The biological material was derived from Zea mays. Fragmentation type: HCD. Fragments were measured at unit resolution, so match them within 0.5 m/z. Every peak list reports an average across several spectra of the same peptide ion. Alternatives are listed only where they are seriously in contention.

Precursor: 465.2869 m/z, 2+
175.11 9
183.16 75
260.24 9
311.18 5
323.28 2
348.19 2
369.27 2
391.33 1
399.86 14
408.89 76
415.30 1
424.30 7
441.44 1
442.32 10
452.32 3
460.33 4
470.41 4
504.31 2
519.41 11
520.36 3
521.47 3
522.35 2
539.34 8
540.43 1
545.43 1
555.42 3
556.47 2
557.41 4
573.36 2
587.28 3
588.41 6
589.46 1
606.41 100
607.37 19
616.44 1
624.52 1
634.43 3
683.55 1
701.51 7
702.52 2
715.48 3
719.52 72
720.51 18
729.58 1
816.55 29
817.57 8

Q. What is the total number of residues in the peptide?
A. It contains 9 residues.

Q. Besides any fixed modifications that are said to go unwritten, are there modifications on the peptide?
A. Negative.

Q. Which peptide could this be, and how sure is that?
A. LPLSATSIK [very high]

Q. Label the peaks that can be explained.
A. 183.16 a2, 260.24 y2, 399.86 y8-H2O++, 408.89 y8++, 519.41 y5, 520.36 y5 13C, 555.42 a6, 588.41 y6-H2O, 606.41 y6, 607.37 y6 13C, 701.51 y7-H2O, 719.52 y7, 720.51 y7 13C, 816.55 y8, 817.57 y8 13C

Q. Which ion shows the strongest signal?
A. You are looking at y6 at m/z 606.41, which corresponds to the last 6 residues (SATSIK), charge 1+.

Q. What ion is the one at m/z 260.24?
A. Ion y2 is the peak at m/z 260.24: the last 2 residues (IK), charge 1+.